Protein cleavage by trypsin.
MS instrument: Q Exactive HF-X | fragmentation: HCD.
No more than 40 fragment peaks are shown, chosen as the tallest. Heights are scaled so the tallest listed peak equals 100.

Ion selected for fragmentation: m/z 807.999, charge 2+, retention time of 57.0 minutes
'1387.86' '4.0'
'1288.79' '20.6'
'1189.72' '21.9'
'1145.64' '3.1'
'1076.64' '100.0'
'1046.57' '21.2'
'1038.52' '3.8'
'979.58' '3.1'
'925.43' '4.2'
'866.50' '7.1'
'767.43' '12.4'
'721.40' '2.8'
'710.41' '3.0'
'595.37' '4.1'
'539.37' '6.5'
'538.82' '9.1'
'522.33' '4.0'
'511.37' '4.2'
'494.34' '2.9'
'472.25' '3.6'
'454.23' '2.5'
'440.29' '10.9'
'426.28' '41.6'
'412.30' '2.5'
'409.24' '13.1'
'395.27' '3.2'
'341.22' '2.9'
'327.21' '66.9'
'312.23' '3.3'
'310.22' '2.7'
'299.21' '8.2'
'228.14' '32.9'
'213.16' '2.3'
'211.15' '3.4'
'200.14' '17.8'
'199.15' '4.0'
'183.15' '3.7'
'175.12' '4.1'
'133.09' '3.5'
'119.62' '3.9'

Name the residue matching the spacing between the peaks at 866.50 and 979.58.
Gap of 113.08 observed, consistent with residue mass 113.08 for leucine or isoleucine (L/I).

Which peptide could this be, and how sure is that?
NLVVLPIVGSTIPHR [99%]

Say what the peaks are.
1076.64: y10
327.21: b3
426.28: b4
228.14: b2
1189.72: y11
1288.79: y12
200.14: a2
409.24: y3
767.43: y7
538.82: y10++
299.21: a3
866.50: y8
175.12: y1
595.37: y11++
1387.86: y13
199.15: internal VV
183.15: internal LP-CO
211.15: internal LP
312.23: internal LVV
979.58: y9
710.41: y6
310.22: internal VLP
213.16: internal LV
Probably mixed in: ATEGLVPIDGLEQFK (2+, m/z 808.94): b5 472.25, y6 721.40, y9 1046.57, y10 1145.64